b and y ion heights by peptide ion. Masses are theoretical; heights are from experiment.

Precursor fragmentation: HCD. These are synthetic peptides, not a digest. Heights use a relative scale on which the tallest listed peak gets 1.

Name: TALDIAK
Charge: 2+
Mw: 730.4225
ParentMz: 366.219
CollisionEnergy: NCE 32
mass_to_charge: [147.113, 173.092, 218.150, 286.176, 331.234, 401.203, 446.261, 559.345, 630.382]
h: [0.593, 0.619, 1.000, 0.050, 0.557, 0.054, 0.730, 0.903, 0.458]
assignment: ["y1", "b2", "y2", "b3", "y3", "b4", "y4", "y5", "y6"]

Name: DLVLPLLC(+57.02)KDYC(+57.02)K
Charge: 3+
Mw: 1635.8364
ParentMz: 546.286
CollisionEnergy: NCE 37
mass_to_charge: [147.113, 229.118, 307.143, 328.187, 357.168, 437.183, 470.207, 493.725, 538.324, 550.267, 585.234, 598.794, 655.336, 713.329, 873.359, 986.443, 1099.527, 1196.580]
h: [0.136, 0.903, 0.228, 0.162, 0.006, 0.064, 0.238, 0.141, 0.005, 0.157, 0.222, 1.000, 0.137, 0.185, 0.417, 0.525, 0.221, 0.250]
assignment: ["y1", "b2", "y2", "b3", "y5^2", "y6^2", "y3", "y7^2", "b5", "y8^2", "y4", "y9^2", "y10^2", "y5", "y6", "y7", "y8", "y9"]

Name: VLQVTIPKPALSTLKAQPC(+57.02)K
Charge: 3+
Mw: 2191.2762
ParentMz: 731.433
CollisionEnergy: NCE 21
mass_to_charge: [213.160, 341.218, 404.196, 440.287, 541.334, 603.292, 654.419, 657.366, 721.413, 769.940, 826.482, 877.006, 895.051, 926.540, 990.569]
h: [0.131, 0.406, 0.072, 0.155, 0.079, 0.135, 0.061, 0.067, 0.076, 1.000, 0.175, 0.679, 0.136, 0.384, 0.246]
assignment: ["b2", "b3", "y3", "b4", "b5", "y5", "b6", "y12^2", "y13^2", "y14^2", "y15^2", "y16^2", "b17^2", "y17^2", "y18^2"]